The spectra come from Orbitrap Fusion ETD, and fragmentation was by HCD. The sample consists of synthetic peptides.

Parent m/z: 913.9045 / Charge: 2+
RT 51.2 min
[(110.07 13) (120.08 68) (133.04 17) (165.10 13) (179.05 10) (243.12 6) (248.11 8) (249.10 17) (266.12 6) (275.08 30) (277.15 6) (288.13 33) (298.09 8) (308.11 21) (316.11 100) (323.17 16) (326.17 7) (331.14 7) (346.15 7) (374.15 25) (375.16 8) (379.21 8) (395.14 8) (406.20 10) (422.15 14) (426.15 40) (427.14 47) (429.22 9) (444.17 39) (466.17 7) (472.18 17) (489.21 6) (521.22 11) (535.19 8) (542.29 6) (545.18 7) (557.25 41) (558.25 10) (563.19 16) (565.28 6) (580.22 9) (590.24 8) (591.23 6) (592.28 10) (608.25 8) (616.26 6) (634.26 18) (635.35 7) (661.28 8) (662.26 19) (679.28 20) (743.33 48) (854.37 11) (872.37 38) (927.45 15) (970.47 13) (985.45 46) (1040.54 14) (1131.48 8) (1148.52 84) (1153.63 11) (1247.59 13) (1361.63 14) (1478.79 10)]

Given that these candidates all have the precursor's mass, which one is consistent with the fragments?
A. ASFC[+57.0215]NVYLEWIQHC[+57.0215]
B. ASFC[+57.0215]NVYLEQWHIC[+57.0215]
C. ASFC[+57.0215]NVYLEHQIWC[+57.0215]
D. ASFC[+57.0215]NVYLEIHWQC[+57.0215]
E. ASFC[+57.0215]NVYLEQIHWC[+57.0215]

Pick A, ASFC[+57.0215]NVYLEWIQHC[+57.0215]. Compare the matched b and y ions: 13 for A, 10 for B, 10 for C, 10 for D and 10 for E.

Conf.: very strong
Marked peaks: y2 316.11 | y8 1148.52 | Imm-F 120.08 | y5 743.33 | y3-17 427.14 | y7 985.45 | y4 557.25 | y3-18 426.15 | y3 444.17 | y6 872.37 | b3-18 288.13 | C[+57.0215]N internal 275.08 | C[+57.0215]NV internal 374.15 | FC[+57.0215] internal 308.11 | b6 679.28 | b6-17 662.26 | Imm-C(cam) 133.04 | b5-17 563.19 | y10 1361.63 | FC[+57.0215]N internal 422.15 | y9 1247.59 | Imm-H 110.07 | y6-18 854.37 | FC[+57.0215]NV internal 521.22 | YLE internal 406.20 | y4 isotope 558.25 | YLEW internal 592.28 | y1 179.05 | LEW internal 429.22 | b5 580.22 | IQH internal 379.21 | y8-17 1131.48 | b6-18 661.28 | SFC[+57.0215] internal 395.14 | y2-18 298.09 | b4 466.17 | QH internal 266.12 | YL internal 277.15 | LEWI internal 542.29 | WIQH internal 565.28